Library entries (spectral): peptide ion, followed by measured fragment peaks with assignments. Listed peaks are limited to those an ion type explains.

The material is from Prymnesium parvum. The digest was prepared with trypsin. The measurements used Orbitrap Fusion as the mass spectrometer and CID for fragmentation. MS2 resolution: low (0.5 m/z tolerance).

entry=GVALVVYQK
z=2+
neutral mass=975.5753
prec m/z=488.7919
# Peak m/z	Int.	label
147.11	7	y1
157.12	20	b2
228.13	29	b3
275.15	7	y2
341.18	44	b4
410.77	15	y7++
438.25	36	y3
440.32	47	b5
441.25	15	b5 iso1
480.22	100	precursor-H2O++
537.30	45	y4
538.36	16	y4 iso1
539.40	37	b6
540.47	8	b6 iso1
619.39	6	y5-NH3
636.41	55	y5
637.32	22	y5 iso1
749.47	25	y6
750.49	6	y6 iso1
813.55	6	b8-NH3
820.38	22	y7
830.45	20	b8
831.40	11	b8 iso1
Match confidence: near certain

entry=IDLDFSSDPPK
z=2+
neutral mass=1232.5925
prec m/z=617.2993
# Peak m/z	Int.	label
229.15	15	b2
244.07	9	y2
341.25	100	y3
342.20	23	b3
457.24	12	b4
503.23	13	y9++
543.43	8	y5
604.36	16	b5
608.28	78	precursor-H2O++
630.31	13	y6
777.37	24	y7
892.51	61	y8
893.43	96	b8
1005.47	43	y9
1006.54	24	y9 iso1
1120.54	8	y10
Match confidence: near certain